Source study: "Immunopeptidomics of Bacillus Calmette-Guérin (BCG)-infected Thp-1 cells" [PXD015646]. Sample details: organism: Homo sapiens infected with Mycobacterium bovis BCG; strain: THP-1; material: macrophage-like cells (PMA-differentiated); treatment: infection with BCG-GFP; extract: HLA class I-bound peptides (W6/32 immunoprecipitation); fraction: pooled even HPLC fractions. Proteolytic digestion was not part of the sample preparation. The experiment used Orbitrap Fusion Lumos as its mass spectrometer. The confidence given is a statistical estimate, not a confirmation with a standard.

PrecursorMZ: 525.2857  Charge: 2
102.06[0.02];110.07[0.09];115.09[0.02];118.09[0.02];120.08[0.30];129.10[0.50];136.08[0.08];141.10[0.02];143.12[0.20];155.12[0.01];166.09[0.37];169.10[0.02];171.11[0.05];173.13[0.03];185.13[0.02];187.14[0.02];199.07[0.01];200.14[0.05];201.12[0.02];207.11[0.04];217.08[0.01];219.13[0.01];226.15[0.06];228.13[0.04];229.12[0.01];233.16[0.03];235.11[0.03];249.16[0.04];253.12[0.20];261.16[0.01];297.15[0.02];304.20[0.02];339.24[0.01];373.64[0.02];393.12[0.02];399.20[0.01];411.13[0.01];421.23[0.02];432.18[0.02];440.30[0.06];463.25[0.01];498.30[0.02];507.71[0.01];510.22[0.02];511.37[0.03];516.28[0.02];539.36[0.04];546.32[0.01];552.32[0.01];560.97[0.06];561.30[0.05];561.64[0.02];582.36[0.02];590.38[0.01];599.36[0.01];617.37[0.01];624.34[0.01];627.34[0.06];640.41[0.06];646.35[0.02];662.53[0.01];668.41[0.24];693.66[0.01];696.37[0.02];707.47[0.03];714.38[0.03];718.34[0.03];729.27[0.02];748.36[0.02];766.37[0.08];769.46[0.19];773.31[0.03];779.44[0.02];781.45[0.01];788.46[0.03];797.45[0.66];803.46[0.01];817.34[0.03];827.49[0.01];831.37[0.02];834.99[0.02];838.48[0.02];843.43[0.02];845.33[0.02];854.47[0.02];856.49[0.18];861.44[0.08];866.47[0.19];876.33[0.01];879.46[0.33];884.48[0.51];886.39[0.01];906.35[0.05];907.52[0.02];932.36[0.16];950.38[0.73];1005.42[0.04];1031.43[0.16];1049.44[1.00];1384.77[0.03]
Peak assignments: 102.06 -> immonium E; 120.08 -> immonium F; 143.12 -> a2; 166.09 -> y1; 171.11 -> b2; 199.07 -> internal ES-H2O; 201.12 -> internal VE-CO; 217.08 -> internal ES; 229.12 -> internal VE; 235.11 -> y2-H2O; 253.12 -> y2; 440.30 -> b4; 498.30 -> internal IRVE; 511.37 -> a5; 516.28 -> p-H2O(2+); 539.36 -> b5; 640.41 -> a6; 668.41 -> b6; 748.36 -> y6-H2O; 766.37 -> y6; 769.46 -> a7; 779.44 -> b7-H2O; 797.45 -> b7; 856.49 -> a8; 861.44 -> y7-H2O; 866.47 -> b8-H2O; 879.46 -> y7; 884.48 -> b8
Candidate peptides: {"GIIRVEESF": 0.99}
Mods: none; Molecular formula: C47H76N12O15; Theoretical neutral mass: 1048.5553 Da; Share of listed intensity explained: 48%; Bond coverage: 7 of 8; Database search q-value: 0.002; From protein: ER degradation-enhancing alpha-mannosidase-like protein 3 (EDEM3, Q9BZQ6); Residues: 560-568; Neutral mass: 1048.557 Da